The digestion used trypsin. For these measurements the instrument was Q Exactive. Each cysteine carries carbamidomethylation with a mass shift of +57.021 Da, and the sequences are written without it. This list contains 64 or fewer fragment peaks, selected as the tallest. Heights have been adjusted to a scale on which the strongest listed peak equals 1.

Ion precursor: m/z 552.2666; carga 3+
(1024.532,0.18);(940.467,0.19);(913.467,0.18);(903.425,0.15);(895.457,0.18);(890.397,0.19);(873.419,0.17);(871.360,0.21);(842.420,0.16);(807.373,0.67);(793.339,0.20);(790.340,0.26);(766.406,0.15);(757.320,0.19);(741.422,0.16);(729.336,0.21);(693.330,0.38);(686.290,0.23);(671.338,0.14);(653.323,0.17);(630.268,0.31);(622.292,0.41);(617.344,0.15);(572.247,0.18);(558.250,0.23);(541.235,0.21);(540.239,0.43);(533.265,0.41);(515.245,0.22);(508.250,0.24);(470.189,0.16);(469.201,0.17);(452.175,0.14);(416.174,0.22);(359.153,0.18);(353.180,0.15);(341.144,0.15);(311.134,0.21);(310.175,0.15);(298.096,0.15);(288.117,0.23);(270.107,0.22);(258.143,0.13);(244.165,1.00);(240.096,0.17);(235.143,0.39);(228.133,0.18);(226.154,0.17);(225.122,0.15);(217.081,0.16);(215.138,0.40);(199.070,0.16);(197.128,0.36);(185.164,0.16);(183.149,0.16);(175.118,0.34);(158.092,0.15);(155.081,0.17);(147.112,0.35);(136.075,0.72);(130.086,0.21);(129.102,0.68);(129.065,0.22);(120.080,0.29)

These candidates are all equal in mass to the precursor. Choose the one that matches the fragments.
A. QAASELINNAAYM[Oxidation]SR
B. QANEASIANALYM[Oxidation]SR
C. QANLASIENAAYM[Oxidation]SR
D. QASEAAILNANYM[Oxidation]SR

The answer is D. b and y ions that find a matching peak: 2 for A, 3 for B, 3 for C and 8 for D.

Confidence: high, 99%
Annotation:
  175.118 y1+ +R
  572.247 y4+ +YM[Oxidation]S
  686.290 y5+ +N
  757.320 y6+ +A
  871.360 y7+ +N
  416.174 b4+
  558.250 b6+ +AA
  671.338 b7+ +I
  158.092 y1-NH3+
  508.250 y4-CH4SO+
  622.292 y5-CH4SO+
  693.330 y6-CH4SO+
  807.373 y7-CH4SO+
  270.107 b3-NH3+
  469.201 b5-H2O+
  470.189 b5-NH3+
  540.239 b6-H2O+
  653.323 b7-H2O+
  766.406 b8-H2O+
  288.117 internal ASE
  359.153 internal ASEA
  136.075 Y immonium